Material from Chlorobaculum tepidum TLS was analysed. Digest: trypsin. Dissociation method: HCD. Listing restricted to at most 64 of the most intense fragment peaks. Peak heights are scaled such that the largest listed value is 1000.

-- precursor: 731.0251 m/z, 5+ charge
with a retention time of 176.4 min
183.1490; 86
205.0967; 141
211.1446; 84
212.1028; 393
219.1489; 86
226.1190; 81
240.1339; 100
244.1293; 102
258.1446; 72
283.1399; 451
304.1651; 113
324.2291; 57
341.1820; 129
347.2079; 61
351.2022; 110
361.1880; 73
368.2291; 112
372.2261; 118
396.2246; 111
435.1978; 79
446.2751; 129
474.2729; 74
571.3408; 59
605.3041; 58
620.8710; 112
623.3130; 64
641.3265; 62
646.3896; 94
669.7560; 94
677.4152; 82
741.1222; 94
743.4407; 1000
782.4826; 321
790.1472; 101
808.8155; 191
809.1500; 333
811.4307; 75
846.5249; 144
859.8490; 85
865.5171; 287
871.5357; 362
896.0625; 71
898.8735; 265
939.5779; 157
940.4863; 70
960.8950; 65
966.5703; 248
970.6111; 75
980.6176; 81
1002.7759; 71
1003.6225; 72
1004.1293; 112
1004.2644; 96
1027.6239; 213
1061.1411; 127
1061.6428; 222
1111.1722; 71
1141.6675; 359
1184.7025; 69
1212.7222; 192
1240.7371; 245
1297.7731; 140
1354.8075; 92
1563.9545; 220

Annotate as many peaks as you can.
743.4407	y7+
283.1399	internal PNA
212.1028	internal PN
871.5357	y8+
1141.6675	y11+
809.1500	y23+++ M+1
782.4826	y15++
865.5171	y25+++
966.5703	y28+++
1240.7371	y12+
1061.6428	y20++ M+1
1563.9545	y15+
1027.6239	y10+
1212.7222	y23++
808.8155	y23+++
939.5779	y18++
846.5249	y16++
205.0967	internal GF
1297.7731	y25++
341.1820	b4-H2O+
446.2751	y4+
1061.1411	y20++
372.2261	y7++
304.1651	internal GFV
620.8710	y12++
1004.1293	y19++ M+1
396.2246	internal PNAI
244.1293	internal DK
240.1339	b3-H2O+
1004.2644	y29+++
646.3896	y6+
183.1490	internal PL-CO
211.1446	internal PL
677.4152	y13++
811.4307	b9+
970.6111	y9+
361.1880	internal GFVG
258.1446	b3+
1003.6225	y19++
896.0625	y17++
940.4863	b10-H2O+
623.3130	b7-H2O+
641.3265	b7+
571.3408	y11++
324.2291	internal PLI

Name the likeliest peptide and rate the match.
#1 VASTPNAIGFVGLGFVDKSVKPLIVNGVKPSIATVR (prob. 0.99)

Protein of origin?
Phosphate-binding protein (CT0895, Q8KDZ9), residues 189 to 224.

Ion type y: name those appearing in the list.
y4, y6, y7, y8, y9, y10, y11, y12, y13, y15, y16, y17, y18, y19, y20, y23, y25, y28 and y29.

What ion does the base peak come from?
Identity of m/z 743.4407: y7+ - the last 7 residues (PSIATVR), charge 1+.